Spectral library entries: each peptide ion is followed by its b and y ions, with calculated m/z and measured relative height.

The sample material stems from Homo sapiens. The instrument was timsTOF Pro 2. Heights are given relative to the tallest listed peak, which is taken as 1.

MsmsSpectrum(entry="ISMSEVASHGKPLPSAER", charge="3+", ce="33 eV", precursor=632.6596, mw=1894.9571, mz=[385.214,419.196,559.283,625.336,717.874,718.344,739.392,769.420,782.908,848.428,891.944,954.537], i=[0.295,0.174,0.167,0.261,0.297,0.194,0.430,0.128,0.410,1.000,0.355,0.204], ion=["y7^2+","b4","y5","y12^2+","b14^2+","b7","y14^2+","y7","y15^2+","y16^2+","y17^2+","y9"])

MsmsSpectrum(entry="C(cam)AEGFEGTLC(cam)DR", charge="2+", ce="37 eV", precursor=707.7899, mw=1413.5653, mz=[232.075,361.118,418.139,450.177,563.261,565.208,664.308,694.250,721.330,751.272,850.372,852.319,965.403,997.441,1054.462,1183.505,1240.461,1254.542], i=[0.179,0.241,0.198,0.250,0.126,0.149,0.310,0.423,1.000,0.128,0.652,0.229,0.122,0.080,0.312,0.277,0.109,0.016], ion=["b2","b3","b4","y3","y4","b5","y5","b6","y6","b7","y7","b8","b9","y8","y9","y10","b11","y11"])

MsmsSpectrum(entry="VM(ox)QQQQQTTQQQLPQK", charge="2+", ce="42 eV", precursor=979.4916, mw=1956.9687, mz=[247.111,275.171,372.224,485.308,503.228,631.287,741.425,759.345,869.484,970.532,988.452,1217.558,1327.696,1586.759], i=[0.651,0.758,1.000,0.377,0.583,0.647,0.508,0.472,0.464,0.329,0.294,0.361,0.246,0.274], ion=["b2","y2","y3","y4","b4","b5","y6","b6","y7","y8","b8","b10","y11","b13"])

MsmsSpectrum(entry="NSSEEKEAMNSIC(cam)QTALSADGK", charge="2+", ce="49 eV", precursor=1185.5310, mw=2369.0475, mz=[477.230,547.199,590.314,661.352,762.399,804.337,875.374,1006.415,1050.488,1120.458,1320.574], i=[0.574,0.691,1.000,0.988,0.981,0.661,0.346,0.210,0.771,0.901,0.629], ion=["y5","b5","y6","y7","y8","b7","b8","b9","y10","b10","b12"])

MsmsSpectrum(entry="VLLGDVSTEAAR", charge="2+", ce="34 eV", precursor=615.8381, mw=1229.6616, mz=[246.156,317.193,326.244,446.236,498.292,547.283,597.361,634.315,684.393,733.384,848.411,905.432,1018.516,1131.600], i=[0.296,0.282,0.034,0.262,0.245,0.199,0.050,0.787,0.080,0.421,0.284,1.000,0.394,0.109], ion=["y2","y3","b3","y4","b5","y5","b6","y6","b7","y7","y8","y9","y10","y11"])